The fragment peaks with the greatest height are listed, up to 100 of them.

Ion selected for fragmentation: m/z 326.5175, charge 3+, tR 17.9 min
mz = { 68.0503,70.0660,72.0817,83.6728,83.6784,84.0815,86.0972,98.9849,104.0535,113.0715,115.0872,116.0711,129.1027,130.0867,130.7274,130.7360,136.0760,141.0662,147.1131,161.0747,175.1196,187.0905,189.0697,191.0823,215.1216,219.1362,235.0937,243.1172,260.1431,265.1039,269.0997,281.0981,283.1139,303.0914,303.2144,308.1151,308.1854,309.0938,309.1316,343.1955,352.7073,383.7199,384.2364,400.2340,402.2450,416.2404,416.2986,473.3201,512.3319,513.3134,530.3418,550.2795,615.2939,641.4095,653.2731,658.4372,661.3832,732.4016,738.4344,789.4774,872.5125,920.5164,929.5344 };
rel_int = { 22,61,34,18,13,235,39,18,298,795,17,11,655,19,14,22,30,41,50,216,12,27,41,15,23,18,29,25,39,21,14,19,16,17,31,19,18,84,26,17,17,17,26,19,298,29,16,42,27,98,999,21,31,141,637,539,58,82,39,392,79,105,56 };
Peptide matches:
1. GMMKGGIRK - secure
Modifications: none
Theoretical neutral mass: 976.5310 Da
Error: -0.4 ppm
Backbone bonds with an ion: 8 of 8
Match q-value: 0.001
Protein match: Estrogen receptor (ESR1, P03372)
Location: 249-257
Species: Homo sapiens
Residues whose order the peaks leave open: none
Matched peaks:
84.0815: immonium K-17
86.0972: immonium L/I
104.0535: immonium M
129.1027: y1-18
130.0867: y1-17
147.1131: y1
161.0747: a2
189.0697: b2
260.1431: MK internal
303.2144: y2
384.2364: GGIR internal
416.2986: y3
473.3201: y4
513.3134: y5-17
530.3418: y5
641.4095: y6-17
658.4372: y6
789.4774: y7
920.5164: y8

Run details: Organism of origin: Homo sapiens. Experimental condition: material: ovarian tumor tissue; clinical group: high-grade serous ovarian carcinoma; extract: MHC class I immunoprecipitated peptides (W6/32). No protease digestion was performed before the peptides were measured. Which instrument? Q Exactive HF.